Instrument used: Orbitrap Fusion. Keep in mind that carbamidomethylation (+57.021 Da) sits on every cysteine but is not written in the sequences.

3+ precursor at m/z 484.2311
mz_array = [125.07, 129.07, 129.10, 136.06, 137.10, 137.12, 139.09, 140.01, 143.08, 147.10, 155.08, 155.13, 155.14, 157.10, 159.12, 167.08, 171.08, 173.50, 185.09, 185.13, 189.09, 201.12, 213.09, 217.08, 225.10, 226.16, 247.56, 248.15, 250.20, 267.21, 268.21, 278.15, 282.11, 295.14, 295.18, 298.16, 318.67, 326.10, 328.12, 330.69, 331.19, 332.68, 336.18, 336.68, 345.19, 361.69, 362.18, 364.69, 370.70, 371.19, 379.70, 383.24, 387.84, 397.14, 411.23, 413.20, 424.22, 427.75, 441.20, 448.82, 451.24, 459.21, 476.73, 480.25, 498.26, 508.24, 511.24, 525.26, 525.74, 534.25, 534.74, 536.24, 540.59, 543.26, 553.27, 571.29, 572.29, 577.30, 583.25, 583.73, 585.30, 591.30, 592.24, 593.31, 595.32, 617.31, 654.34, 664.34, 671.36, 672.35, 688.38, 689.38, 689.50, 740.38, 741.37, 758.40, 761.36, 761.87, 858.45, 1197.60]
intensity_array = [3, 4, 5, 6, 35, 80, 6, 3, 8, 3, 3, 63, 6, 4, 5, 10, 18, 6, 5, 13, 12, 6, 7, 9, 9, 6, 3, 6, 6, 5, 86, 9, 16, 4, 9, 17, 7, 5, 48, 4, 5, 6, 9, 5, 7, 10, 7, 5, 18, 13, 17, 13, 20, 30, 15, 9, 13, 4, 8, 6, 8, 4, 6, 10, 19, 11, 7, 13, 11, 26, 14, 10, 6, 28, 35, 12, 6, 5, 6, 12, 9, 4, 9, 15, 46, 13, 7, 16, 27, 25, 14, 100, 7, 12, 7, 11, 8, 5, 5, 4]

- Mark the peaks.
  155.13: y1, 268.21: y2, 383.24: y3, 498.26: y4, 595.32: y5, 298.16: y5^2, 295.18: b2, 424.22: b3, 553.27: b4, 689.38: b5, 345.19: b5^2, 534.74: b8^2, 592.24: b9^2, 137.12: y1-H2O, 250.20: y2-H2O, 480.25: y4-H2O, 577.30: y5-H2O, 664.34: y6-H3PO4, 332.68: y6-H3PO4^2, 441.20: y7-NH3^2, 278.15: b2-NH3, 139.09: b2-H2O^2, 536.24: b4-NH3, 671.36: b5-H2O, 672.35: b5-NH3, 336.18: b5-H2O^2, 336.68: b5-NH3^2, 758.40: b6-H3PO4, 379.70: b6-H3PO4^2, 525.74: b8-H2O^2, 543.26: b9-H3PO4^2, 583.25: b9-H2O^2, 583.73: b9-NH3^2, 525.26: a4, 185.09: internal-PD-CO, 213.09: internal-PD, 328.12: internal-PDD

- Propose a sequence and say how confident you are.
  QR[Label:13C(6)15N(4)]EEK[Label:13C(6)15N(2)]S[Phospho]PDDLK[Label:13C(6)15N(2)] - 99%

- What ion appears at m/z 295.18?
  m/z 295.18 is labelled b2, which refers to the first 2 residues (QR), charge 1+.

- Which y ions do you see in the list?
  y1, y2, y3, y4 and y5.

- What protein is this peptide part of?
  M-phase phosphoprotein 8 (MPHOSPH8, Q99549), residues 159 to 169.